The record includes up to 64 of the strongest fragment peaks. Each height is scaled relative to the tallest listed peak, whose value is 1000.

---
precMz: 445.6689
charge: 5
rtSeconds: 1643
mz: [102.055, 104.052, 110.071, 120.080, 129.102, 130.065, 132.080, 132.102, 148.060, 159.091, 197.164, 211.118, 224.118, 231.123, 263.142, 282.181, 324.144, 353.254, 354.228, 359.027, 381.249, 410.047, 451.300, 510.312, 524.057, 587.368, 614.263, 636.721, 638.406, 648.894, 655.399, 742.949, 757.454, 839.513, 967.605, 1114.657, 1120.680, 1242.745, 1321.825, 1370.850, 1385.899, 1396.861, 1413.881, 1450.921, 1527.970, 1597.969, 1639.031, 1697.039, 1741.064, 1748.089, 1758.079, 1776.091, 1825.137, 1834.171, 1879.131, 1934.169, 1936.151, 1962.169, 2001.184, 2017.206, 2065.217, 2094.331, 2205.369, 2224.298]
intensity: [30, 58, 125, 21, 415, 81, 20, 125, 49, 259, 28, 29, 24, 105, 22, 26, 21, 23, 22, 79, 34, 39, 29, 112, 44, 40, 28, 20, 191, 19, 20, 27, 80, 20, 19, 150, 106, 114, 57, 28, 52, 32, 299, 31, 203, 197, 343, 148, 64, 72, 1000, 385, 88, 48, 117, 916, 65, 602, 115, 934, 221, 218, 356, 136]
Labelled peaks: 132.10 = y1 +L; 263.14 = y2 +M; 510.31 = b5; 638.41 = b6 +K; 1413.88 = b13; 1639.03 = b15 +PK; 1776.09 = b16 +H; 1962.17 = b17 +W; 211.12 = b2-NH3; 757.45 = b7-H2O; 1396.86 = b13-NH3; 1758.08 = b16-H2O; 1385.90 = a13; 1748.09 = a16; 1934.17 = a17; 2224.30 = parent; 104.05 = imm(M); 110.07 = imm(H); 159.09 = imm(W)
Likeliest peptide: ARGPKKHLKRVAAPKHWML (0.90)
Chemical formula: C102H170N34O20S
Calculated mass: 2223.3051 Da
Precursor mass error: +1.3 ppm
Explained intensity: 52%
Cleavages seen: 7 of 18
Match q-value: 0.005
Precursor neutral mass: 2223.308 Da

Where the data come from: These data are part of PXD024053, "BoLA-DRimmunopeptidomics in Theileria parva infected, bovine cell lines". The sample under study is from Bos taurus. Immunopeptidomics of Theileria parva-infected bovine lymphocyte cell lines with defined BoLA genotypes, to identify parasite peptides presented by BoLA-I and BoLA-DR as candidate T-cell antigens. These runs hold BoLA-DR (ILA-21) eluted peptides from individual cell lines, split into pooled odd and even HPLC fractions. Protease digestion: not performed.